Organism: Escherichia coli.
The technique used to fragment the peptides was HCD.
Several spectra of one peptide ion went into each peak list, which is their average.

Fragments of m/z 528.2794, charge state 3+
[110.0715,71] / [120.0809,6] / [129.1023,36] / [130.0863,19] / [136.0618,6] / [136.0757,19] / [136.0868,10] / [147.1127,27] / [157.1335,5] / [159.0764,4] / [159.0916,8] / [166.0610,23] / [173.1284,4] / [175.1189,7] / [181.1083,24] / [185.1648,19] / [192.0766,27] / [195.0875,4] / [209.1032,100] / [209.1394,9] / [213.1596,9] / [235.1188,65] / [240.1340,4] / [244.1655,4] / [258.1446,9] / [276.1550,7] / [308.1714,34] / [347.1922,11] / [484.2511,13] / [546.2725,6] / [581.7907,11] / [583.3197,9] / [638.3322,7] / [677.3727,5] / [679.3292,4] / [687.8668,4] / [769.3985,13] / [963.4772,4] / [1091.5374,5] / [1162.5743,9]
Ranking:
* AHVIAGAGHWVHAEK (prob. 0.99)
Modifications: none | Calculated mass: 1581.8164 Da | Matched intensity: 70% | Backbone bonds with an ion: 12 of 14 | Organism: Escherichia coli
Matched peaks:
147.11 y1
276.16 y2
347.19 y3
484.25 y4
583.32 y5
769.40 y6
963.48 y8
1091.54 y10
546.27 y10++
1162.57 y11
581.79 y11++
638.33 y12++
687.87 y13++
209.10 b2
308.17 b3
677.37 b8
129.10 y1-H2O
130.09 y1-NH3
258.14 y2-H2O
181.11 a2
185.16 internal VI-CO
195.09 internal GH
213.16 internal VI
110.07 immonium H
159.09 immonium W